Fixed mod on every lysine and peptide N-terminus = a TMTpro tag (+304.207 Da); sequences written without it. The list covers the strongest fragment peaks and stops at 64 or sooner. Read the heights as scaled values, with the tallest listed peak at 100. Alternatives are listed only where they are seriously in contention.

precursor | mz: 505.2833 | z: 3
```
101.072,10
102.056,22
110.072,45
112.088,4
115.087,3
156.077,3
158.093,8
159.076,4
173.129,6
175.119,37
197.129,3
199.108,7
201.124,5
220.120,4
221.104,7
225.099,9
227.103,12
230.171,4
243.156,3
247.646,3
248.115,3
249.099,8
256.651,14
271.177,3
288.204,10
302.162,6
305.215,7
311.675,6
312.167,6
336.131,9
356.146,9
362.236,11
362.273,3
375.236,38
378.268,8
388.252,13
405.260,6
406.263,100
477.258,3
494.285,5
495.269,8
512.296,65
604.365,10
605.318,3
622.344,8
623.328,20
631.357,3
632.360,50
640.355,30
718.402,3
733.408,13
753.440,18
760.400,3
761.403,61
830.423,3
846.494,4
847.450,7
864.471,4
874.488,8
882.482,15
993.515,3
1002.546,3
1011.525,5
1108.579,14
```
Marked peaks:
  406.263 b1
  512.296 y4
  761.403 b4
  632.360 b3
  110.072 H immonium
  375.236 y3
  175.119 y1
  640.355 y5
  102.056 E immonium
  623.328 y5-NH3
  753.440 y6
  882.482 y7
  1108.579 y9
  256.651 y4++
  733.408 a4
  227.103 internal PE
  101.072 Q immonium
  288.204 y2
  604.365 a3
  356.146 internal PEE
  225.099 internal HS
  874.488 b5
  495.269 y4-NH3
  622.344 y5-H2O
  378.268 a1
  158.093 y1-NH3
  199.108 internal PE-CO
  305.215 tag ion
  173.129 internal SL-CO
  312.167 y5-NH3++
  311.675 y5-H2O++
  494.285 y4-H2O
  1011.525 y8
  201.124 internal SL
  864.471 y7-H2O
  846.494 a5
  112.088 R-NH3 immonium
  247.646 y4-H2O++
  993.515 y8-H2O
  271.177 y2-NH3
  1002.546 b6
Match: TPEELQHSLR
ID confidence: confident
Calculated monoisotopic mass: 1512.8221 Da | Matched intensity: 86% | Bonds covered: 9 of 9 | From protein: 2-hydroxyacyl-CoA lyase 1 (Hacl1, Q9QXE0) | Residues: 537-546

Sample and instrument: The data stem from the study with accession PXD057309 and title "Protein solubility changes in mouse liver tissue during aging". The material is from Mus musculus. The sample: run type: fraction series; material: liver; fraction: 22. The sample was digested using trypsin. Fragmentation by HCD; spectra measured on Orbitrap Exploris 480.